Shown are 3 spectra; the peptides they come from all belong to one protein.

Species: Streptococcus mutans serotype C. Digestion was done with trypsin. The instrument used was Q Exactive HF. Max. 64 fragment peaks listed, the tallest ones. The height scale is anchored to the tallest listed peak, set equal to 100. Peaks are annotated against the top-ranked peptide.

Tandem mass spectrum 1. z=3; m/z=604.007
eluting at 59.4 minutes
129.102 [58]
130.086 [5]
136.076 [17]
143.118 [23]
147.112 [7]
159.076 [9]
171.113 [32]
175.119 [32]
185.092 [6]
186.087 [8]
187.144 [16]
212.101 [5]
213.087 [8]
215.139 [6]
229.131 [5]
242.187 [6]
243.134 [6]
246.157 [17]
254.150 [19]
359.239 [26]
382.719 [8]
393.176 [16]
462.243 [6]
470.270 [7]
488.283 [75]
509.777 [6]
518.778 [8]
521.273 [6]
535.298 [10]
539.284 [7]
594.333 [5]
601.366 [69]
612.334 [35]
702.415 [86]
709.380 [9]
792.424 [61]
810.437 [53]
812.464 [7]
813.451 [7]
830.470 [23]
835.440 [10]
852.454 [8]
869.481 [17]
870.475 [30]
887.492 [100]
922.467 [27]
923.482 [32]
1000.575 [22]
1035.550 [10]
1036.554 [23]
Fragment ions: 175.119 = y1 | 246.157 = y2 | 359.239 = y3 | 488.283 = y4 | 601.366 = y5 | 702.415 = y6 | 830.470 = y7 | 887.492 = y8 | 1000.575 = y9 | 159.076 = b2 | 612.334 = b6 | 709.380 = b7 | 810.437 = b8 | 229.131 = y2-NH3 | 470.270 = y4-H2O | 812.464 = y7-H2O | 813.451 = y7-NH3 | 869.481 = y8-H2O | 254.150 = b3-H2O | 792.424 = b8-H2O | 143.118 = internal LG-CO | 171.113 = internal LG | 185.092 = internal PD-CO | 186.087 = internal GQ | 187.144 = internal TI-CO | 213.087 = internal PD | 215.139 = internal TI | 242.187 = internal IK | 243.134 = internal IE
Best match: GTIKPDPTLGQTIEIAR
Estimated confidence: 0.99

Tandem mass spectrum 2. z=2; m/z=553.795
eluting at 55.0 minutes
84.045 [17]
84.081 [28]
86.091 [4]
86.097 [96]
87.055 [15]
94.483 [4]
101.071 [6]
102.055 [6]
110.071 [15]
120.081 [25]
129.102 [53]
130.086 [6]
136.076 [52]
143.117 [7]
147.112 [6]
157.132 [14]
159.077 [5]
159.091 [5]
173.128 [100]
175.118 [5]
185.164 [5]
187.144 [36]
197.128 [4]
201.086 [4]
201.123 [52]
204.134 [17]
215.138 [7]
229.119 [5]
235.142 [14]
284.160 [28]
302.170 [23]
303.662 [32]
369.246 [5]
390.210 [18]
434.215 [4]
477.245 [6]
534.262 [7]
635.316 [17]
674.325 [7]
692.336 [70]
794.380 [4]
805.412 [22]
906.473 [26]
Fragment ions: 147.112 = y1 | 204.134 = y2 | 390.210 = y3 | 477.245 = y4 | 534.262 = y5 | 635.316 = y6 | 692.336 = y7 | 805.412 = y8 | 906.473 = y9 | 201.123 = b2 | 302.170 = b3 | 129.102 = y1-H2O | 130.086 = y1-NH3 | 674.325 = y7-H2O | 284.160 = b3-H2O | 173.128 = a2 | 159.077 = internal GT | 187.144 = internal LT-CO | 197.128 = internal LT-H2O | 215.138 = internal LT | 84.081 = imm. K-NH3 | 86.097 = imm. L/I | 159.091 = imm. W
Best match: SLTLGTGSWGK
Estimated confidence: 0.99

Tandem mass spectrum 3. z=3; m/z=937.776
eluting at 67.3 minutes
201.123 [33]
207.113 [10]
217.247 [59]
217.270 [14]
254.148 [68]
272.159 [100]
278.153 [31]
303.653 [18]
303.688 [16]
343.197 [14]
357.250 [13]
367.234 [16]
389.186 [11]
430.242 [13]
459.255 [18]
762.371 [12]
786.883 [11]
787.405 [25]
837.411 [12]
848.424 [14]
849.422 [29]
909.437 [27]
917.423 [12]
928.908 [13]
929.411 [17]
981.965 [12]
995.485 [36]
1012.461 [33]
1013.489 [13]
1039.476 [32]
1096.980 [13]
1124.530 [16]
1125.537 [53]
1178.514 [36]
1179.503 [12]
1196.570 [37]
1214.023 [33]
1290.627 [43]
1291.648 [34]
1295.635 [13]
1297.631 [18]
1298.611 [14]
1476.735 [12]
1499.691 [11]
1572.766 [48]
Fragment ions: 278.153 = y2 | 909.437 = y7 | 1290.627 = y10 | 1572.766 = y13 | 786.883 = y13++ | 837.411 = y14++ | 917.423 = y15++ | 981.965 = y16++ | 1039.476 = y17++ | 1096.980 = y18++ | 1178.514 = y19++ | 1214.023 = y20++ | 272.159 = b3 | 389.186 = y3-H2O | 254.148 = b3-H2O | 367.234 = b4-H2O | 201.123 = internal SL | 343.197 = internal ASLA
Best match: LASLAYDDQ[Deamidated]C[Carbamidomethyl]TPANPRQPYIEEMK
Estimated confidence: 0.98

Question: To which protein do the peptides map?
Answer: Aldehyde-alcohol dehydrogenase (adhE, A0AAX1K2M4).

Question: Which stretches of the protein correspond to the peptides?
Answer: SLTLGTGSWGK (427-437), GTIKPDPTLGQTIEIAR (525-541), LASLAYDDQCTPANPRQPYIEEMK (859-882).

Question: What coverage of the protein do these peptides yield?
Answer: The sequence coverage is 52 of 889 residues, equal to 6%.